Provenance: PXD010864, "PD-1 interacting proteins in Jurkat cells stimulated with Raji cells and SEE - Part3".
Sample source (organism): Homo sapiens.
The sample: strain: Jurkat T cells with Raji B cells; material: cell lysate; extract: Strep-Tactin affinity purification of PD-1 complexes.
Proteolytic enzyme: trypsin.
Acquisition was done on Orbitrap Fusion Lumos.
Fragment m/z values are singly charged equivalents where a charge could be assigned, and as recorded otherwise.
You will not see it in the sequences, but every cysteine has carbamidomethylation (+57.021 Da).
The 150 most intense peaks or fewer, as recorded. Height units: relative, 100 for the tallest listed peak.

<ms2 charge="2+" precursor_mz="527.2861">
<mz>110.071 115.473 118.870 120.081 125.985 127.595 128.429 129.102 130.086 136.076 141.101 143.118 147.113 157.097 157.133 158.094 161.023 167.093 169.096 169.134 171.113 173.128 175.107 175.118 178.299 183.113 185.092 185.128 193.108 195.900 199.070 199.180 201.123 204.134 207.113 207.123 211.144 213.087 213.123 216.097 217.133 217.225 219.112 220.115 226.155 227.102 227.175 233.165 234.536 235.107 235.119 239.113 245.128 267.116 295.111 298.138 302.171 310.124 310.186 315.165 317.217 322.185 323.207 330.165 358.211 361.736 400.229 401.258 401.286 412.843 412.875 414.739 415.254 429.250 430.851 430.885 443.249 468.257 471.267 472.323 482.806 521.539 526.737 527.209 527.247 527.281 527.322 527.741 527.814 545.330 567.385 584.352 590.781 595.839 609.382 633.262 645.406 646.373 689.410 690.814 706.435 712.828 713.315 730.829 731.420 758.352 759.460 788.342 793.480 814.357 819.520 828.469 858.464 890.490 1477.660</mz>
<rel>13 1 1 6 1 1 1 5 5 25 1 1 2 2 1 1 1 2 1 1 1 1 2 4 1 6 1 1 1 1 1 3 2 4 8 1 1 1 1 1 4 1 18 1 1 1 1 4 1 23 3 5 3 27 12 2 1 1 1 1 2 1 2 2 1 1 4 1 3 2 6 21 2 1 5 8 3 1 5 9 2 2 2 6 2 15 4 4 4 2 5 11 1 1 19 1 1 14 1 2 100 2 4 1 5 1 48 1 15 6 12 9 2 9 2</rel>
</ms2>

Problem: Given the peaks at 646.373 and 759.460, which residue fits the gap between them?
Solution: The gap comes to 113.087. The residue that fits is leucine or isoleucine (L/I), residue mass 113.084.

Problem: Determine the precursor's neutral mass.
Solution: (m/z − 1.00728) × 2 = 1052.558 Da.

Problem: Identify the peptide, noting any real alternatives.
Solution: YMITDIIGK
Posterior probability: 99%
Competing matches: none

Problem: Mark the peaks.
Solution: 129.102 y1-H2O+, 130.086 y1-NH3+, 136.076 immonium Y, 147.113 y1+, 204.134 y2+, 267.116 a2+, 295.111 b2+, 317.217 y3+, 330.165 internal-ITD, 443.249 internal-ITDI, 527.281 prec++, 545.330 y5+, 646.373 y6+, 759.460 y7+

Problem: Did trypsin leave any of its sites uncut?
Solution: Zero.

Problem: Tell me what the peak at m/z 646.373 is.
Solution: Peak m/z 646.373 -> y6+: the last 6 residues (TDIIGK), charge 1+.